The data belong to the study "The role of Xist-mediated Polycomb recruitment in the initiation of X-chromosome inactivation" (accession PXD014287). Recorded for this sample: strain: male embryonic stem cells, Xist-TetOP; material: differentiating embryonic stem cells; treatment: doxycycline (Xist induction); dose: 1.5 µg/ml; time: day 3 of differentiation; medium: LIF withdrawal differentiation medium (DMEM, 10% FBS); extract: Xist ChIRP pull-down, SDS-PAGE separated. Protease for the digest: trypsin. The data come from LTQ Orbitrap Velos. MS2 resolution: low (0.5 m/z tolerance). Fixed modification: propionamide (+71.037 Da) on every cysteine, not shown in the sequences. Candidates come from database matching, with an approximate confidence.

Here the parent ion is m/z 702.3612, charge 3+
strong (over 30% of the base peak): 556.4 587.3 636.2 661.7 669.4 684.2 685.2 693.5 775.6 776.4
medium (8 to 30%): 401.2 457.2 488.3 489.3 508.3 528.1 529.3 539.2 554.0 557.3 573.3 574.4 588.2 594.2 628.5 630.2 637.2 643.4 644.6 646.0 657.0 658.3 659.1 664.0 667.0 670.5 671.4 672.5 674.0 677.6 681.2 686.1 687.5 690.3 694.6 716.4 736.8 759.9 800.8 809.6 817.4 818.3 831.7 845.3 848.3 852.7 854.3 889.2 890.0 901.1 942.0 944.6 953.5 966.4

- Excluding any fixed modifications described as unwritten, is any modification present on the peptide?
  Yes - oxidation on M7.

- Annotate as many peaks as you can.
  401.2: y3 | 488.3: y4 | 587.3: y5 | 716.4: y6 | 817.4: y7 | 775.6: y13++ | 889.2: y15++ | 669.4: y17+++ | 556.4: b5 | 529.3: b9++ | 759.9: b13++ | 809.6: b14++ | 557.3: b5 13C | 818.3: y7 13C

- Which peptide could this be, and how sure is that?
  VTQNLPM(ox)KEGCTEVSLLR (very high, 99%)

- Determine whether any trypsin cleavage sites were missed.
  1, on the C-terminal side of K8.

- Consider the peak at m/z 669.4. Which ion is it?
  The peak at m/z 669.4 is the ion y17+++, which here means the last 17 residues (TQNLPMKEGCTEVSLLR), charge 3+.

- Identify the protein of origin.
  Heterogeneous nuclear ribonucleoprotein U-like protein 2 (Hnrnpul2, Q00PI9), residues 296 to 313.